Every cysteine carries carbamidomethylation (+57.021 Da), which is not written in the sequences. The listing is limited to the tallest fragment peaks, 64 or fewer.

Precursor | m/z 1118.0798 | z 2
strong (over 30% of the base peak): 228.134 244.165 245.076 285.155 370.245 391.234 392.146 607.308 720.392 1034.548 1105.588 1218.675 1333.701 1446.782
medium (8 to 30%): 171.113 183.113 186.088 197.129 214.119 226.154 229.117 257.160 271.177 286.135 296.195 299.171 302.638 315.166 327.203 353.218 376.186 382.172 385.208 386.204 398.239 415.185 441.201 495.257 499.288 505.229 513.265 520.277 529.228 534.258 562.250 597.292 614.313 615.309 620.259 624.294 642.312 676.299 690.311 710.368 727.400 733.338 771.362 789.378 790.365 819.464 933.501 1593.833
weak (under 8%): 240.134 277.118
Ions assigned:
244.165	y2
391.234	y3
520.277	y4
607.308	y5
720.392	y6
819.464	y7
933.501	y8
1034.548	y9
1105.588	y10
1218.675	y11
1333.701	y12
1446.782	y13
228.134	b3
285.155	b4
398.239	b5
513.265	b6
642.312	b7
789.378	b8
226.154	y2-H2O
495.257	b6-H2O
624.294	b7-H2O
771.362	b8-H2O
257.160	a4
370.245	a5
614.313	a7
171.113	internal-AV
214.119	internal-NV
229.117	internal-ID
245.076	internal-DE
277.118	internal-EF
315.166	internal-TNV
327.203	internal-NVL
376.186	internal-FLD
385.208	internal-VGID
386.204	internal-ATNV
392.146	internal-DEF
415.185	internal-GIDE
505.229	internal-IDEF
Call: GAVGIDEFLDIATNVLSEFPK [confident]
Modified residues: none; Precursor error: -0.9 ppm; Intensity explained: 76%; Cleavages seen: 17 of 20; Protein: Sarcoplasmic calcium binding protein (EmuJ_000184100, A0A087W0L2); Observed mass: 2234.145 Da; Order not fixed by the main ion series: G1-V3, P20-K21

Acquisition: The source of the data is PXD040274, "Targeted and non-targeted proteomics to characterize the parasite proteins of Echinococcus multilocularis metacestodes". Organism of origin: Echinococcus multilocularis. Recorded for this sample: material: metacestode vesicle tissue; method: nanoLC C18, Q Exactive, data-dependent label-free. The digest was prepared with trypsin. Fragmentation by HCD.